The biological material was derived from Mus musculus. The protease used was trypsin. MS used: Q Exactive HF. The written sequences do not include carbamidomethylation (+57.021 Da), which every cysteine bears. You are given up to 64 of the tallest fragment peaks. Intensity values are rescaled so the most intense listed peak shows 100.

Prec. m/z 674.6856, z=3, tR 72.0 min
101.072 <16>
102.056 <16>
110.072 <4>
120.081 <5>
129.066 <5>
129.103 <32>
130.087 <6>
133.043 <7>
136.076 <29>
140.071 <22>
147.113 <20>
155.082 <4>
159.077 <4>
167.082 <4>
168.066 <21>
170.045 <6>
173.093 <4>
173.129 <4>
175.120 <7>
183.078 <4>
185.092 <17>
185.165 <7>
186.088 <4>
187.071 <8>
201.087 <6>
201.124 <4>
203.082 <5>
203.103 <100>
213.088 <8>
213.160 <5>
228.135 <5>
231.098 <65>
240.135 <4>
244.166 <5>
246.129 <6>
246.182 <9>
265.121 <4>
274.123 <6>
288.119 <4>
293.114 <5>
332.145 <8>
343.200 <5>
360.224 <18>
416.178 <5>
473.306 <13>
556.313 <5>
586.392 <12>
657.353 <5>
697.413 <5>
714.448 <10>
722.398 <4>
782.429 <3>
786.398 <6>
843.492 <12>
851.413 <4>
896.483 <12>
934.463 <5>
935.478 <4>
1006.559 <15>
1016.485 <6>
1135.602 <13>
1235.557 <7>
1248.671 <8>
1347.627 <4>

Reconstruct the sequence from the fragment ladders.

The precursor is at m/z 674.6856, its charge is 3+, and its neutral mass is 2021.035 Da.

For the y series, read from the C-terminus and start from water plus a proton (19.018):
y1 147.113: +128.095 = K
y2 246.182: +99.069 = V
y3 360.224: +114.042 = N
y4 473.306: +113.082 = L/I
y5 586.392: +113.086 = L/I
y6 714.448: +128.056 = Q
y7 843.492: +129.044 = E
y8 1006.559: +163.067 = Y
y9 1135.602: +129.043 = E
y10 1248.671: +113.069 = L/I
Subtracting the last y ion from MH+: 773.37 = a gap that this step does not resolve

The b series is read from the N-terminus and starts from a proton (1.007):
b2 231.098: +230.091 = a gap that may be E + T, or M + V (this step gives no order)
b3 332.145: +101.047 = T
b(n) 1016.485: +684.340 = a gap that this step does not resolve

Joining the ladders at b 332.145 and y 1248.671: 442.23 = a gap that this step does not resolve

That gives [gap 230.091]T[gap 442.23]LEYEQLLNVK; these steps do not settle the rest. Leu and Ile weigh the same, so both are written L.

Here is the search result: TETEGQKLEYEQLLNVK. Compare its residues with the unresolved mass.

TE weighs 230.090, for the gap of 230.091.
EGQK weighs 442.218, for the gap of 442.23.
Total: 2021.032 Da calculated, 2021.035 Da from the precursor.

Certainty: secure, 99%
Explained peaks:
147.113 y1 +K
246.182 y2 +V
360.224 y3 +N
473.306 y4 +L
586.392 y5 +L
714.448 y6 +Q
843.492 y7 +E
1006.559 y8 +Y
1135.602 y9 +E
1248.671 y10 +L
896.483 y15²⁺
231.098 b2 +TE
332.145 b3 +T
1016.485 b9
129.103 y1-H2O
130.087 y1-NH3
343.200 y3-NH3
213.088 b2-H2O
203.103 a2
159.077 internal EG-CO
186.088 internal GQ
187.071 internal EG
228.135 internal LN
288.119 internal TEG
293.114 internal EY
416.178 internal TEGQ
101.072 immonium Q
102.056 immonium E
136.076 immonium Y